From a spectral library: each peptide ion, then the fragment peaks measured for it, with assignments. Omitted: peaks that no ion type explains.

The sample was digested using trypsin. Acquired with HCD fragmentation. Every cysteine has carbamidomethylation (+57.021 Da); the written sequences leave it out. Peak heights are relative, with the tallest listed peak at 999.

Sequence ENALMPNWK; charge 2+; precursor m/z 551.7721
84.045 329 Imm-E-H2O
84.082 132 Imm-K-NH3
86.097 999 Imm-L/I
87.056 94 Imm-N
102.056 218 a1
104.053 134 Imm-M
129.103 172 y1-H2O
130.086 87 y1-NH3
147.113 156 y1
157.134 87 internal-AL-CO
159.092 106 Imm-W
184.107 28 internal-PN-CO
185.128 41 internal-AL
212.103 242 internal-PN
216.098 74 a2
226.082 349 b2-H2O
227.065 42 b2-NH3
244.093 197 b2
297.120 312 b3-H2O
315.131 126 b3
316.164 31 y2-NH3
333.193 295 y2
343.145 63 internal-MPN
398.183 131 internal-PNW
410.207 105 b4-H2O
430.209 66 y3-NH3
447.237 125 y3
526.277 26 y4-H2O
544.288 732 y4
675.329 286 y5
788.414 64 y6
859.450 91 y7
How sure: 0.99

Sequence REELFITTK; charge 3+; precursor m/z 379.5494
84.045 46 Imm-E-H2O
84.082 121 Imm-K-NH3
86.097 863 Imm-L/I
101.108 15 Imm-K
102.056 45 Imm-E
112.088 27 Imm-R-NH3
120.081 999 Imm-F
129.103 144 y1-H2O
130.087 137 y1-NH3
147.113 206 y1
175.107 27 y3++
185.092 19 internal-TT-H2O
187.144 16 internal-IT-CO
197.129 34 internal-IT-H2O
203.103 28 internal-TT
215.139 55 internal-IT
230.150 54 y2-H2O
233.165 107 internal-LF-CO
243.134 15 internal-EL
248.161 166 y2
261.160 33 internal-LF
269.124 15 b2-NH3
286.151 85 b2
305.188 16 y5++
331.198 22 y3-H2O
349.208 232 y3
387.199 125 a3
397.184 15 b3-H2O
398.167 18 b3-NH3
415.194 410 b3
444.283 23 y4-H2O
462.293 126 y4
500.283 111 a4
510.268 15 b4-H2O
528.278 249 b4
609.366 62 y5
647.352 86 a5
675.346 103 b5
How sure: 0.99